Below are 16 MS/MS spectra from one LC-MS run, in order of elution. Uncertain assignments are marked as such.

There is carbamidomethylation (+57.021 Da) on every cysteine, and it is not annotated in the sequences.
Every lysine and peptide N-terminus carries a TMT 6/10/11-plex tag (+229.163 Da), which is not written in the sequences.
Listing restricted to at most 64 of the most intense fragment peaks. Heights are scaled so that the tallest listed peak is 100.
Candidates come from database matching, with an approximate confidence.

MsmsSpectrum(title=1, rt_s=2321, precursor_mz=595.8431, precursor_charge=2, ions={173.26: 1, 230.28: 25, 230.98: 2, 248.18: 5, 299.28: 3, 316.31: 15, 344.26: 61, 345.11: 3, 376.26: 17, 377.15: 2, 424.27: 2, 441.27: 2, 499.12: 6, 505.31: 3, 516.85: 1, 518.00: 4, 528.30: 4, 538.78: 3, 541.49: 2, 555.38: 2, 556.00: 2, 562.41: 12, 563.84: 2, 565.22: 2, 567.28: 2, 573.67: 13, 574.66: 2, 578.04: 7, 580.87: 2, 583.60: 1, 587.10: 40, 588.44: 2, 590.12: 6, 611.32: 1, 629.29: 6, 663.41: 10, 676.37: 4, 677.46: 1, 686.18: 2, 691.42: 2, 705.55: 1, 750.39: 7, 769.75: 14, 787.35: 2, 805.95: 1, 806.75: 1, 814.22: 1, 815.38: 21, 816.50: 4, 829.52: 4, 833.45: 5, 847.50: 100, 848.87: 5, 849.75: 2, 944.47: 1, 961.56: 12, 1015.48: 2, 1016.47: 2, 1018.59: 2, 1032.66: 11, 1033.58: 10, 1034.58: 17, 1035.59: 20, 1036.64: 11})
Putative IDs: {"NPSTGEK": "99%"}
PTMs: only the fixed ones | Share of listed intensity explained: 57% | Taxon: Paratrimastix pyriformis
Peak identities: [(376.26, "y1"), (505.31, "y2"), (562.41, "y3"), (663.41, "y4"), (750.39, "y5"), (847.50, "y6"), (344.26, "b1"), (441.27, "b2"), (528.30, "b3"), (629.29, "b4"), (815.38, "b6"), (829.52, "y6-H2O"), (424.27, "b2-NH3"), (316.31, "a1"), (587.10, "precursor-H2O++"), (377.15, "y1 isotope"), (816.50, "b6 isotope")]

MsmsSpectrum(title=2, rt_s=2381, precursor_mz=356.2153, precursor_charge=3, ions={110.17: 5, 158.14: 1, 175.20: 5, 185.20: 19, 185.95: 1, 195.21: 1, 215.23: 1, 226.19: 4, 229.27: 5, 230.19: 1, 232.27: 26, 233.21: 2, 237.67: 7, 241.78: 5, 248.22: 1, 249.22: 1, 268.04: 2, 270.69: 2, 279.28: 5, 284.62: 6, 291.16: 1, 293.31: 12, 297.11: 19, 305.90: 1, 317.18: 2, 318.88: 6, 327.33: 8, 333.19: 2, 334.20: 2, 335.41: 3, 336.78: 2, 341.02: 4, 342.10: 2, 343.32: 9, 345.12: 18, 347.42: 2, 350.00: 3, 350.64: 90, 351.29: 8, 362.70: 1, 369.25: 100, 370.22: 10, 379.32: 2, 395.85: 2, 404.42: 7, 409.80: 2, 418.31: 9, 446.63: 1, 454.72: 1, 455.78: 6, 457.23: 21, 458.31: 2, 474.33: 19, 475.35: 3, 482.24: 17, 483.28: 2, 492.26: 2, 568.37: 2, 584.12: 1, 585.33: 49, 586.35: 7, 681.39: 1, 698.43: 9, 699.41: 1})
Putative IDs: {"LNQLHGR": "99%"}
PTMs: only the fixed ones | Share of listed intensity explained: 71% | Taxon: Paratrimastix pyriformis
Peak identities: [(175.20, "y1"), (232.27, "y2"), (369.25, "y3"), (185.20, "y3++"), (482.24, "y4"), (241.78, "y4++"), (343.32, "b1"), (457.23, "b2"), (585.33, "b3"), (293.31, "b3++"), (698.43, "b4"), (418.31, "b5++"), (351.29, "y3-H2O"), (568.37, "b3-NH3"), (350.64, "precursor-H2O+++"), (110.17, "immonium H"), (370.22, "y3 isotope"), (458.31, "b2 isotope"), (483.28, "y4 isotope"), (586.35, "b3 isotope"), (699.41, "b4 isotope")]

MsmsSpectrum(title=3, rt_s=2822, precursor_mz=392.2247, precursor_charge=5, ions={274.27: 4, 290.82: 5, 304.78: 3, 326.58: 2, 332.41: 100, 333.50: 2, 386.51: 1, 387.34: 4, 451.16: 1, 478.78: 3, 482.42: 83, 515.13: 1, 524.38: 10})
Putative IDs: {"KNFDCRPGHIVR": "90%"}
PTMs: only the fixed ones | Share of listed intensity explained: 91% | Taxon: Paratrimastix pyriformis
Peak identities: [(274.27, "y2"), (387.34, "y3"), (524.38, "y4"), (332.41, "y8+++"), (482.42, "b4++")]

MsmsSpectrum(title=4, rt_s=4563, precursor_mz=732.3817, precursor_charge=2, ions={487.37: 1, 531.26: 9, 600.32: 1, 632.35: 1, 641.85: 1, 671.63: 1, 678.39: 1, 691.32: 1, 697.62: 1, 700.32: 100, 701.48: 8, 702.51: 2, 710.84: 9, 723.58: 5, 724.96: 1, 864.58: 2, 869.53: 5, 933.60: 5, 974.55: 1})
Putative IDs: {"GTVIAM(ox)DCVPR": "90%"}
PTMs: oxidation on M6 | Share of listed intensity explained: 12% | Taxon: Paratrimastix pyriformis
Peak identities: [(531.26, "y4"), (933.60, "b7"), (723.58, "precursor-H2O++")]

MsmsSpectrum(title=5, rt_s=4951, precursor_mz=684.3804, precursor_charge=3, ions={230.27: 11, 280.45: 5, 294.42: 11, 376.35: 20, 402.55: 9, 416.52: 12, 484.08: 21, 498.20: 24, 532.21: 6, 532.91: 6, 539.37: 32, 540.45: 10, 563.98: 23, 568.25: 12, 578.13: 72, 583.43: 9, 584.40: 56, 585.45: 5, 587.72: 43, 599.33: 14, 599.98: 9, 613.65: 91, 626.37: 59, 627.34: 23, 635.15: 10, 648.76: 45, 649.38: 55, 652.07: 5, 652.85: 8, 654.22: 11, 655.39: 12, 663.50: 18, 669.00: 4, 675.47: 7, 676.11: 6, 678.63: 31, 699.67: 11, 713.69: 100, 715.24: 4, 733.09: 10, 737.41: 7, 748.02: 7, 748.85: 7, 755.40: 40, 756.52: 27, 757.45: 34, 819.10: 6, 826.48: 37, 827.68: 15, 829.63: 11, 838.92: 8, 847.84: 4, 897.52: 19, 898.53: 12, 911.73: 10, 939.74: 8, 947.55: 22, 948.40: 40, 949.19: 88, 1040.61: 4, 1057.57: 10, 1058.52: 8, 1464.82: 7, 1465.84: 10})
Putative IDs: {"KPFYCAAESYK": "99%"}
PTMs: only the fixed ones | Share of listed intensity explained: 52% | Taxon: Paratrimastix pyriformis
Peak identities: [(376.35, "y1"), (539.37, "y2"), (626.37, "y3"), (755.40, "y4"), (826.48, "y5"), (897.52, "y6"), (1057.57, "y7"), (1464.82, "y10"), (733.09, "y10++"), (294.42, "b1++"), (416.52, "b3++"), (578.13, "b5++"), (613.65, "b6++"), (648.76, "b7++"), (713.69, "b8++"), (838.92, "b10++"), (737.41, "y4-H2O"), (1040.61, "y7-NH3"), (675.47, "y9-H2O++"), (748.02, "b9-H2O++"), (829.63, "b10-H2O++"), (678.63, "precursor-H2O+++"), (540.45, "y2 isotope"), (627.34, "y3 isotope"), (827.68, "y5 isotope"), (898.53, "y6 isotope"), (1058.52, "y7 isotope")]

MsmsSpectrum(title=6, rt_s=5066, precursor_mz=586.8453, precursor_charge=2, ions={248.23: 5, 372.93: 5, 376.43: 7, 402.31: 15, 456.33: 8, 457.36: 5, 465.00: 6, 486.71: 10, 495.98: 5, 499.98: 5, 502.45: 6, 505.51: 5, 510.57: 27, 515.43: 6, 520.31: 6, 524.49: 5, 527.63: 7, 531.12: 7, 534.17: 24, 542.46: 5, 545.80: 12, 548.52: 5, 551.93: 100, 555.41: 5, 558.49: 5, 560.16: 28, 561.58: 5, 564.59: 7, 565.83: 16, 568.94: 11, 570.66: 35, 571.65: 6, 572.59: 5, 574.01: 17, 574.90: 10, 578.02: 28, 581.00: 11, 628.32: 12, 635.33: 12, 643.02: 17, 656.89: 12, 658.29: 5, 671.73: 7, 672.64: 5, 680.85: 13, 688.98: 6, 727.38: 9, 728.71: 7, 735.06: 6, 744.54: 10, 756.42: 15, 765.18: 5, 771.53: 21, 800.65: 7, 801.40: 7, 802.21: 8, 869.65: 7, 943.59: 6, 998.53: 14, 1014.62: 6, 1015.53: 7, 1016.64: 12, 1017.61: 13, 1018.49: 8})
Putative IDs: {"GDIIQLER": "90%"}
PTMs: only the fixed ones | Share of listed intensity explained: 16% | Taxon: Paratrimastix pyriformis
Peak identities: [(658.29, "y5"), (771.53, "y6"), (402.31, "b2"), (515.43, "b3"), (628.32, "b4"), (756.42, "b5"), (998.53, "b7"), (578.02, "precursor-H2O++")]

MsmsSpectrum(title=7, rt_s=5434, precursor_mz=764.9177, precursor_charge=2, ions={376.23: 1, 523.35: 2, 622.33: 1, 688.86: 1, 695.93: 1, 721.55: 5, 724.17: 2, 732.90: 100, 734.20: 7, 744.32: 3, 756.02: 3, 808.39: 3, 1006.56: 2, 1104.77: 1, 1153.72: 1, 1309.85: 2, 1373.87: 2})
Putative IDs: {"M(ox)MGQDVVFK": "65%", "MM(ox)GQDVVFK": "25%"}
Taxon: Paratrimastix pyriformis
Peak identities, assuming the first: [(376.23, "y1"), (523.35, "y2"), (721.55, "y4"), (808.39, "b5"), (1006.56, "b7"), (756.02, "precursor-H2O++")]

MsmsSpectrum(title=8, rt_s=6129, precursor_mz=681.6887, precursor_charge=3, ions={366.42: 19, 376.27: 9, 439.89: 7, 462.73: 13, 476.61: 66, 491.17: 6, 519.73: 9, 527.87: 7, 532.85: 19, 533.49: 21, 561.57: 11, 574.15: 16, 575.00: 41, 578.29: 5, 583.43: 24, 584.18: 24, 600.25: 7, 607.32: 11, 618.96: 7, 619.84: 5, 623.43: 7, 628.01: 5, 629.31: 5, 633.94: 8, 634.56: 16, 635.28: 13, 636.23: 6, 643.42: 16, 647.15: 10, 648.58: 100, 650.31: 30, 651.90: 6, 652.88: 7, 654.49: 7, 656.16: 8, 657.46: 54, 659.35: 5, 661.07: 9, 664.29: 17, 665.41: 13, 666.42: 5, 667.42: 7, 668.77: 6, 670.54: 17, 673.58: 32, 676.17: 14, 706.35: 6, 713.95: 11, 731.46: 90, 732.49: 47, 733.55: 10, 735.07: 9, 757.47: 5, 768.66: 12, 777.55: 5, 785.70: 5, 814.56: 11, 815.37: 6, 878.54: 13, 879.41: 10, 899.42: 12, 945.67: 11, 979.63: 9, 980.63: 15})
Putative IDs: {"NYCFHITFPGSNK": "99%"}
PTMs: only the fixed ones | Share of listed intensity explained: 36% | Taxon: Paratrimastix pyriformis
Peak identities: [(376.27, "y1"), (634.56, "y4"), (731.46, "y5"), (366.42, "y5++"), (878.54, "y6"), (439.89, "y6++"), (979.63, "y7"), (667.42, "b3"), (814.56, "b4"), (476.61, "b5++"), (532.85, "b6++"), (583.43, "b7++"), (777.55, "b11++"), (650.31, "b3-NH3"), (732.49, "y5 isotope"), (815.37, "b4 isotope")]

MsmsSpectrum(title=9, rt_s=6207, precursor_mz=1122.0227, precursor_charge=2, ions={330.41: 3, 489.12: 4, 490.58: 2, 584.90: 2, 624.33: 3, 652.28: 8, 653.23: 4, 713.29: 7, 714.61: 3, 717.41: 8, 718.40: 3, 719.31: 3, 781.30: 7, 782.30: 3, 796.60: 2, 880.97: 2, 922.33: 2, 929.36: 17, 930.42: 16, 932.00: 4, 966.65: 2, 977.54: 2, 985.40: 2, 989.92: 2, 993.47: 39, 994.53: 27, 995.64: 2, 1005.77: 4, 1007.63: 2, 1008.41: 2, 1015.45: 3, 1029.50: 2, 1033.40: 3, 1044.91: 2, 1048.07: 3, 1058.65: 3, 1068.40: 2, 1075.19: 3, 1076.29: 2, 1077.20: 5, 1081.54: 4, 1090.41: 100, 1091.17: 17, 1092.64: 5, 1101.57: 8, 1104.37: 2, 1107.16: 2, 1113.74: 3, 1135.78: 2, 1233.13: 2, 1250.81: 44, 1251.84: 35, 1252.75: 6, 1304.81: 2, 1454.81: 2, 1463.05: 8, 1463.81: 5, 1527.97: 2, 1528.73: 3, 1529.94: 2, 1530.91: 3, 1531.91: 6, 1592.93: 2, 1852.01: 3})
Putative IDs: {"VCYPTATLDPDM(ox)GCLER": "90%"}
PTMs: oxidation on M12 | Share of listed intensity explained: 54% | Taxon: Paratrimastix pyriformis
Peak identities: [(781.30, "y6"), (993.47, "y8"), (796.60, "y14++"), (489.12, "b2"), (652.28, "b3"), (1135.78, "b8"), (1250.81, "b9"), (1463.05, "b11"), (1090.41, "y9-H2O"), (624.33, "a3"), (653.23, "b3 isotope"), (782.30, "y6 isotope"), (1251.84, "b9 isotope")]

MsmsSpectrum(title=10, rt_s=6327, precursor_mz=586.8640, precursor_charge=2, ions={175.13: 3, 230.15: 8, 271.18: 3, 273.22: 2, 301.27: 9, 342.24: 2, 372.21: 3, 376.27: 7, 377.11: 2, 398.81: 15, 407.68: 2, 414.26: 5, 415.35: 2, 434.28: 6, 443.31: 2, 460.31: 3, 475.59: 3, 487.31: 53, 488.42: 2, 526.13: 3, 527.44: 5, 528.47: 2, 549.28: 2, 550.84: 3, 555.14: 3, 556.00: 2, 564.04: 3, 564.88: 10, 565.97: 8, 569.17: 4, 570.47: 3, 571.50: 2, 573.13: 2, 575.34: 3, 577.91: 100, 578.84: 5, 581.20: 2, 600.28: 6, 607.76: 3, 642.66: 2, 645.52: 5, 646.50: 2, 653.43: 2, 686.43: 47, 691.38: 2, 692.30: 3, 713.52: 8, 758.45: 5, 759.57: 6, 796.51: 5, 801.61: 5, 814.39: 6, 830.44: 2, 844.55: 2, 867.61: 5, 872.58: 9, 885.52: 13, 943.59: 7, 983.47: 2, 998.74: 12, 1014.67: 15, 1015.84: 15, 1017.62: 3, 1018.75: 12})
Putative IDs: {"AADLLTAIR": "99%"}
PTMs: only the fixed ones | Share of listed intensity explained: 57% | Taxon: Paratrimastix pyriformis
Peak identities: [(175.13, "y1"), (460.31, "y4"), (686.43, "y6"), (801.61, "y7"), (872.58, "y8"), (301.27, "b1"), (372.21, "b2"), (487.31, "b3"), (713.52, "b5"), (885.52, "b7"), (998.74, "b8"), (271.18, "y2-NH3"), (342.24, "y3-NH3"), (443.31, "y4-NH3"), (796.51, "b6-H2O"), (867.61, "b7-H2O"), (273.22, "a1"), (577.91, "precursor-H2O++"), (488.42, "b3 isotope")]

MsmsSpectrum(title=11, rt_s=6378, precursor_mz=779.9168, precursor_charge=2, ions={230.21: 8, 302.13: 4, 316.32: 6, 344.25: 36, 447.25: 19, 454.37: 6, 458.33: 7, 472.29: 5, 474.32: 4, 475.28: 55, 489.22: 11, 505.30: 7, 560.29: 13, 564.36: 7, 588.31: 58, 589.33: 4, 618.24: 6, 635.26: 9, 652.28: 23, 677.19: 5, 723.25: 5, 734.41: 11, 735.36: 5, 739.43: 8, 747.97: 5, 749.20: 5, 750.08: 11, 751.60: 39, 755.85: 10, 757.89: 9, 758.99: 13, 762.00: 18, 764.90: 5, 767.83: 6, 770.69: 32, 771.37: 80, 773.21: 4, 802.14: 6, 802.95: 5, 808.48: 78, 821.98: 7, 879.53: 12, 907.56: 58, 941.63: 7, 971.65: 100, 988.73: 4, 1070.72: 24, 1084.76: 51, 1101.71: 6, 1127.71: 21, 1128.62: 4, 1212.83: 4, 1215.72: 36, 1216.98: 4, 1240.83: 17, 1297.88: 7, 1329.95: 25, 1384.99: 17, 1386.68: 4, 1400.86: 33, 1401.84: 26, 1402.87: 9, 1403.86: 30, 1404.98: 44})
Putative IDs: {"NMIYGVYGLGSR": "99%"}
PTMs: only the fixed ones | Share of listed intensity explained: 67% | Taxon: Paratrimastix pyriformis
Peak identities: [(489.22, "y5"), (652.28, "y6"), (971.65, "y9"), (1084.76, "y10"), (1215.72, "y11"), (344.25, "b1"), (475.28, "b2"), (588.31, "b3"), (907.56, "b6"), (1070.72, "b7"), (1127.71, "b8"), (1240.83, "b9"), (1297.88, "b10"), (1384.99, "b11"), (302.13, "y3-NH3"), (472.29, "y5-NH3"), (458.33, "b2-NH3"), (316.32, "a1"), (447.25, "a2"), (560.29, "a3"), (879.53, "a6"), (1212.83, "a9"), (734.41, "b4-NH3 or y7-NH3"), (751.60, "y7 or b4"), (808.48, "y8 or b5"), (771.37, "precursor-H2O++"), (589.33, "b3 isotope"), (1128.62, "b8 isotope")]

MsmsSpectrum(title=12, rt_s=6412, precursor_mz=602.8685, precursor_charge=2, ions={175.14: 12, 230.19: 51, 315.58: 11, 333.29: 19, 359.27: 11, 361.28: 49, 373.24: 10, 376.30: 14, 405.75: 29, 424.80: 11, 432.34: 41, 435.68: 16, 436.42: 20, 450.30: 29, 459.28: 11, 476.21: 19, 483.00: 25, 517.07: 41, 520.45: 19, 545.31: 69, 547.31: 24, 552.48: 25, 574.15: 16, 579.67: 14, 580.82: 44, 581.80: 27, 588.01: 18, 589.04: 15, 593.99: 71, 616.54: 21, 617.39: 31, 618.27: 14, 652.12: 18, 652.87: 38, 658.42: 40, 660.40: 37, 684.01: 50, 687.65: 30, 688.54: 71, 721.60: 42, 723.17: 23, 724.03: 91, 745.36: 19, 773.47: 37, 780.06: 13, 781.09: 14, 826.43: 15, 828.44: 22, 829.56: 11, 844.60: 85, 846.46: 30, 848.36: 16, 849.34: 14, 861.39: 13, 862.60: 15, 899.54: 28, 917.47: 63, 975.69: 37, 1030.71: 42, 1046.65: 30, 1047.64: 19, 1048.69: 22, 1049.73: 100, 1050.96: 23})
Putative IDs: {"MALISTALR": "99%"}
PTMs: only the fixed ones | Share of listed intensity explained: 37% | Taxon: Paratrimastix pyriformis
Peak identities: [(175.14, "y1"), (359.27, "y3"), (547.31, "y5"), (660.40, "y6"), (773.47, "y7"), (844.60, "y8"), (361.28, "b1"), (432.34, "b2"), (545.31, "b3"), (658.42, "b4"), (745.36, "b5"), (846.46, "b6"), (917.47, "b7"), (1030.71, "b8"), (828.44, "b6-H2O"), (899.54, "b7-H2O"), (333.29, "a1"), (593.99, "precursor-H2O++"), (829.56, "b6-H2O isotope")]

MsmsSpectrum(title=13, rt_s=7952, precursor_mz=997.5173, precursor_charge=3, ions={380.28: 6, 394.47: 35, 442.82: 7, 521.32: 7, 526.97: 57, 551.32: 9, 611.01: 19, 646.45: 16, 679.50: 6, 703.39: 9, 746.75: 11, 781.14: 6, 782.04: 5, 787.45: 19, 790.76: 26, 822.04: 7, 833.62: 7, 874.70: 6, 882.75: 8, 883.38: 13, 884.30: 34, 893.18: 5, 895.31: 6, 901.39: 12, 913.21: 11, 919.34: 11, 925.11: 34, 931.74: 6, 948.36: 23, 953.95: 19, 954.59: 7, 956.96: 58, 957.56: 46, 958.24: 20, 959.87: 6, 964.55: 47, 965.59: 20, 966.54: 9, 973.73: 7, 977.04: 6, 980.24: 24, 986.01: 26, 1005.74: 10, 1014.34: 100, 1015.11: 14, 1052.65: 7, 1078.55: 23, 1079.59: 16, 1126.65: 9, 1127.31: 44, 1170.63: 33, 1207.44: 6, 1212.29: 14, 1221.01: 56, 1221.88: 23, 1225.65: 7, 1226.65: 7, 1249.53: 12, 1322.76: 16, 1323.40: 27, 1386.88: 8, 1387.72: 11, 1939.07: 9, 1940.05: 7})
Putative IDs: {"KAEPPAPAANSSWFNPQSTGFGASL": "99%"}
PTMs: only the fixed ones | Share of listed intensity explained: 53% | Taxon: Paratrimastix pyriformis
Peak identities: [(551.32, "y6"), (964.55, "y10"), (1078.55, "y11"), (1225.65, "y12"), (1939.07, "y19"), (787.45, "b3"), (394.47, "b3++"), (442.82, "b4++"), (1052.65, "b6"), (526.97, "b6++"), (611.01, "b8++"), (646.45, "b9++"), (703.39, "b10++"), (790.76, "b12++"), (883.38, "b13++"), (956.96, "b14++"), (1014.34, "b15++"), (1126.65, "b17++"), (1221.01, "b19++"), (1249.53, "b20++"), (1322.76, "b21++"), (1386.88, "b23++"), (1387.72, "b10-H2O"), (874.70, "b13-H2O++"), (965.59, "y10 isotope"), (1079.59, "y11 isotope"), (1940.05, "y19 isotope")]

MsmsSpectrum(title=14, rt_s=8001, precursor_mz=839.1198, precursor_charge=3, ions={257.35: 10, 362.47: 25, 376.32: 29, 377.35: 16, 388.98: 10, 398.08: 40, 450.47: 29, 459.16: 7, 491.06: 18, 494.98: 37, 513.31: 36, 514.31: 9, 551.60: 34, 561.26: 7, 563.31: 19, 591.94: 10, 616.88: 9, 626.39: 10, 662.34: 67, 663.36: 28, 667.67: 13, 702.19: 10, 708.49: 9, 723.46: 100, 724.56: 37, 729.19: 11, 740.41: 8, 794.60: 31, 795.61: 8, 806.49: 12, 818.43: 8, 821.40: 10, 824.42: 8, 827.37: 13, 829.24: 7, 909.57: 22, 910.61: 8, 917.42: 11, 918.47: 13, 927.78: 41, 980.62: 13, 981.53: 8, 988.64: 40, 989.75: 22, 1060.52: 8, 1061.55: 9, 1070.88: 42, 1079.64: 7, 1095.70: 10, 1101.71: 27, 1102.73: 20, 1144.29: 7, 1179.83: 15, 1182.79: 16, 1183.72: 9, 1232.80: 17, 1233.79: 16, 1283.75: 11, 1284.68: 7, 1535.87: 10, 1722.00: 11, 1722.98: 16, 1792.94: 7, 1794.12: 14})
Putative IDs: {"FWVPSAALMTSDADAPIHK": "99%"}
PTMs: only the fixed ones | Share of listed intensity explained: 80% | Taxon: Paratrimastix pyriformis
Peak identities: [(376.32, "y1"), (513.31, "y2"), (257.35, "y2++"), (626.39, "y3"), (723.46, "y4"), (362.47, "y4++"), (794.60, "y5"), (398.08, "y5++"), (909.57, "y6"), (980.62, "y7"), (491.06, "y7++"), (1095.70, "y8"), (1182.79, "y9"), (591.94, "y9++"), (1283.75, "y10"), (927.78, "y16++"), (563.31, "b2"), (662.34, "b3"), (917.42, "b6"), (988.64, "b7"), (494.98, "b7++"), (1101.71, "b8"), (1232.80, "b9"), (616.88, "b9++"), (667.67, "b10++"), (1535.87, "b12"), (1722.00, "b14"), (1792.94, "b15"), (1070.88, "b18++"), (702.19, "b11-H2O++"), (818.43, "a5"), (551.60, "b8++ or y14-H2O+++"), (514.31, "y2 isotope"), (663.36, "b3 isotope"), (724.56, "y4 isotope"), (795.61, "y5 isotope"), (910.61, "y6 isotope"), (981.53, "y7 isotope"), (989.75, "b7 isotope"), (1102.73, "b8 isotope"), (1183.72, "y9 isotope"), (1233.79, "b9 isotope"), (1284.68, "y10 isotope")]

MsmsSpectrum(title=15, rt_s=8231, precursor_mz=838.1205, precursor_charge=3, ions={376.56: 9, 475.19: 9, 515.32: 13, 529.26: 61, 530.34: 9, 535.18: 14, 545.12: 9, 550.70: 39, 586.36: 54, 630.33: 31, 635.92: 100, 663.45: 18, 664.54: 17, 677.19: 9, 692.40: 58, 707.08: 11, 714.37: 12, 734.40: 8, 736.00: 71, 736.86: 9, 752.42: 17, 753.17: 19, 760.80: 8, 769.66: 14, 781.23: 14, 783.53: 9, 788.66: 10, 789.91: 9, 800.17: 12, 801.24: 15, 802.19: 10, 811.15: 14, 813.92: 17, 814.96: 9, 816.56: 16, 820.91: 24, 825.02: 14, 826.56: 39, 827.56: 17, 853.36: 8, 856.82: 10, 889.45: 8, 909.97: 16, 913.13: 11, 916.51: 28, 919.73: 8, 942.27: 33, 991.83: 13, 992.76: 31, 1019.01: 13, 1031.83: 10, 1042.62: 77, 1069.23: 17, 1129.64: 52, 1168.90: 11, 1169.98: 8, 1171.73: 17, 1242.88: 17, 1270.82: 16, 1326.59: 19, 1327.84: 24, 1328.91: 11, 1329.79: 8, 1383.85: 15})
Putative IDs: {"GPSGTSSLLAAVLSPSEVTPEQR": "90%"}
PTMs: only the fixed ones | Share of listed intensity explained: 50% | Taxon: Paratrimastix pyriformis
Peak identities: [(529.26, "y4"), (630.33, "y5"), (1042.62, "y9"), (1129.64, "y10"), (707.08, "y13++"), (916.51, "b8"), (1171.73, "b11"), (586.36, "b11++"), (1270.82, "b12"), (635.92, "b12++"), (1383.85, "b13"), (692.40, "b13++"), (736.00, "b14++"), (942.27, "b18++"), (992.76, "b19++"), (530.34, "y4 isotope")]

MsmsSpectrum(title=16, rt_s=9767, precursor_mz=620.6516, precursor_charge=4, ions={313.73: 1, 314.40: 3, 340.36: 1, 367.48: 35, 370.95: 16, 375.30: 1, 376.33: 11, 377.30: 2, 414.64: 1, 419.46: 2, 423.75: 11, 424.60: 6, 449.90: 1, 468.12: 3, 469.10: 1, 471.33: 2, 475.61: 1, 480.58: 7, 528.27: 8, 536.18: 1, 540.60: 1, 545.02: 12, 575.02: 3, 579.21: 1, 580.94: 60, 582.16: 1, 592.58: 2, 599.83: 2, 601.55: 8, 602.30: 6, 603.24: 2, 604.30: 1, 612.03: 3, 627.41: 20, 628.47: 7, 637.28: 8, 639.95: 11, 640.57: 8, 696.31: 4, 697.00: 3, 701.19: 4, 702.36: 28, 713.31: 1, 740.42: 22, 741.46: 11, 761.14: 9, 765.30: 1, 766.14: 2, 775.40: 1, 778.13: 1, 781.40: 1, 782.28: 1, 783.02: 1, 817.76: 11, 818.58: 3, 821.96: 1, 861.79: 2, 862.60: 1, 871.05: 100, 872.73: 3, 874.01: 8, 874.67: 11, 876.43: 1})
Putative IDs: {"LANVIPLEQAIELLKK": "99%"}
PTMs: only the fixed ones | Share of listed intensity explained: 75%
Peak identities: [(376.33, "y1"), (367.48, "y2++"), (423.75, "y3++"), (480.58, "y4++"), (545.02, "y5++"), (601.55, "y6++"), (701.19, "y8++"), (871.05, "y11++"), (580.94, "y11+++"), (528.27, "b3"), (627.41, "b4"), (740.42, "b5"), (370.95, "b5++"), (639.95, "b10++"), (696.31, "b11++"), (761.14, "b12++"), (817.76, "b13++"), (874.01, "b14++"), (377.30, "y1 isotope"), (628.47, "b4 isotope"), (741.46, "b5 isotope")]

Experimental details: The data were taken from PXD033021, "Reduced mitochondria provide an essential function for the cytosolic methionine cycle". The sample is from Paratrimastix pyriformis. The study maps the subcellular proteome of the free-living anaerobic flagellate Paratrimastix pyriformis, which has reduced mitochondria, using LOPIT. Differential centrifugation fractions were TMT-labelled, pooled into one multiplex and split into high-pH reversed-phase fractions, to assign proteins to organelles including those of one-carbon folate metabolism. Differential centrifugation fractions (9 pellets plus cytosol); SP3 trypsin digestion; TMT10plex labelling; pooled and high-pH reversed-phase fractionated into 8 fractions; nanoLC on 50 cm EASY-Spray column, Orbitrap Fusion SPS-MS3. Sample details: material: cells; tmt channels: differential centrifugation subcellular fractions (LOPIT). Proteolytic enzyme: trypsin. Mass spectrometer: Orbitrap Fusion. Fragmentation method: CID. Fragment m/z values are accurate only to about 0.5.